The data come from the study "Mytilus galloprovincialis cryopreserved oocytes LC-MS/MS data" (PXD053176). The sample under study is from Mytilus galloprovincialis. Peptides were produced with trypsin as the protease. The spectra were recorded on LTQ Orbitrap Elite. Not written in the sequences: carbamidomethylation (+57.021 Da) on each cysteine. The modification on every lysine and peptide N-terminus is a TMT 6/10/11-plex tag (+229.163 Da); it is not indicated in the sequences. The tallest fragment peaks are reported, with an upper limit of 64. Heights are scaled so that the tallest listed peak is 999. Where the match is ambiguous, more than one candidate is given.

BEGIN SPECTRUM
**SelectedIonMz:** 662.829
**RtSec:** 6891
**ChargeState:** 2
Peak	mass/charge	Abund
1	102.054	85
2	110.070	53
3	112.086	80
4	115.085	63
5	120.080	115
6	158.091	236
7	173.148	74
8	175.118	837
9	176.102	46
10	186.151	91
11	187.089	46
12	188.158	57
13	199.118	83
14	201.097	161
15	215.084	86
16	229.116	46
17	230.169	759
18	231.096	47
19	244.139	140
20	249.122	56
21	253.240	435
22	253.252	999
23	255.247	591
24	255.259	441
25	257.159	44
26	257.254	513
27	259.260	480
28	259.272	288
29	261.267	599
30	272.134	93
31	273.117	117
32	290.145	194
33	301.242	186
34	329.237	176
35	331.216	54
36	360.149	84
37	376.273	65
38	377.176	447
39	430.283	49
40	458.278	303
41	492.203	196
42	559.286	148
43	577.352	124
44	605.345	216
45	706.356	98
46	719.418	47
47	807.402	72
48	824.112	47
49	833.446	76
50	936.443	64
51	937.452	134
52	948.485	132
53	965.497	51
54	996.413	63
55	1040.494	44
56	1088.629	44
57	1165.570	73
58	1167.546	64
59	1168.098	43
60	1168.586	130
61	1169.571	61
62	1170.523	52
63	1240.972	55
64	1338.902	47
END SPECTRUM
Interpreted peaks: 175.118 y1, 230.169 tag ion, 377.176 y3, 458.278 b2, 158.091 y1-NH3, 605.345 b3, 492.203 y4, 290.145 y2, 301.242 a1, 329.237 b1, 948.485 b6, 577.352 a3, 273.117 y2-NH3, 120.080 immonium F, 272.134 y2-H2O, 102.054 immonium E, 360.149 y3-NH3, 112.086 immonium R-NH3, 833.446 b5, 996.413 y8, 430.283 a2
Ranked matches:
1) VEFLDDSN[Deamidated]R 99%
Elemental formula: C54[13C]4H90N13[15N]O21 | Matched intensity: 40% | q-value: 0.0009 | Measured neutral mass: 1323.643 Da | Residues whose order the peaks leave open: L4-D5